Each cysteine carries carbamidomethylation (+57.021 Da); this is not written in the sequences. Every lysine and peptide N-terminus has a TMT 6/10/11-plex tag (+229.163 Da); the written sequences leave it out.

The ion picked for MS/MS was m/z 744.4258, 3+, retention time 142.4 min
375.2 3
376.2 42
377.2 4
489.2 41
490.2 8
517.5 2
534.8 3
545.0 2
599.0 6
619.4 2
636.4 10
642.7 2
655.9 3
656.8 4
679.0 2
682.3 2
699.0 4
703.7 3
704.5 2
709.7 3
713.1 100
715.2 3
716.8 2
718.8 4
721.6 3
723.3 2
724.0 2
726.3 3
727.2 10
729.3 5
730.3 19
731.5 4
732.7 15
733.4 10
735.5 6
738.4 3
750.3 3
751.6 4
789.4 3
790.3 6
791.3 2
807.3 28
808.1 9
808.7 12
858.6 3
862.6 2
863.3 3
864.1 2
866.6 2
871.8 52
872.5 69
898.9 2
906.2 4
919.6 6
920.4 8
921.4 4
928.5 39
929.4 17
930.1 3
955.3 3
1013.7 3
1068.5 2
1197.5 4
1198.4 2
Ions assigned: 376.2 (y1) | 377.2 (y1 iso1) | 489.2 (y2) | 490.2 (y2 iso1) | 534.8 (b7(2+)) | 619.4 (y3-NH3) | 636.4 (y3) | 713.1 (b10(2+)) | 730.3 (b4) | 731.5 (b4 iso1) | 732.7 (b11-H2O(2+) or b11-NH3(2+)) | 750.3 (y4) | 807.3 (y5) | 871.8 (b13(2+)) | 920.4 (y6) | 921.4 (y6 iso1) | 928.5 (b14(2+)) | 955.3 (b6) | 1068.5 (b7) | 1197.5 (b8) | 1198.4 (b8 iso1)
Peptide matches:
1) SLNWPQLENIGNFIK [99%]
Modifications: only the fixed ones | Chemical formula: C98[13C]8H165N23[15N]2O27 | Mass error: +1.8 ppm | Share of listed intensity explained: 62% | Backbone bonds with an ion: 10 of 14 | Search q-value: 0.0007 | Protein match: Calponin-3 (CNN3, Q15417) | Position in protein: 77-91 | Neutral mass: 2230.256 Da

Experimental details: The sample originates from Homo sapiens. Conditions of this sample: material: cells (streptavidin-enriched proximity-labeled proteins); genotype: doxycycline-inducible AT1R-APEX overexpression; extract: biotin-streptavidin enrichment; method: TMT multiplexed labeling, Orbitrap. The proteins were cleaved with trypsin. Ion dissociation was performed by CID. The fragment scans are low resolution (about ±0.5 m/z).